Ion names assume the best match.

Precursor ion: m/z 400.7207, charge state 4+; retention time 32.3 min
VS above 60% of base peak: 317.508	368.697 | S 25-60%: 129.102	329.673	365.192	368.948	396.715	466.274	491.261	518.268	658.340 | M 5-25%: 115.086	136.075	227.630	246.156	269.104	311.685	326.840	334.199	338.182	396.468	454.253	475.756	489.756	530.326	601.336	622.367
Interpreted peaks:
y3	466.274
y5	622.367
y5 2+	311.685
b8 2+	489.756
b8 3+	326.840
b9 2+	518.268
y1-H2O	129.102
precursor-NH3 4+	396.468
imm Y	136.075
Shortlist:
* C[+57.0215]RLTGRPHGVYRK (0.80)
* C[+57.0215]RITGRPHGVYRK (0.10)
The sequence fits with Ile and with Leu.
Precursor neutral mass: 1598.854 Da

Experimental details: Organism: Pseudomonas putida KT2440. Sample details: strain: PaW85 (KT2440 isogenic); material: whole cells; genotype: truA deletion; medium: M9 glucose + casamino acids; time: mid-log phase. Digestion enzyme: trypsin. MS instrument: LTQ Orbitrap XL.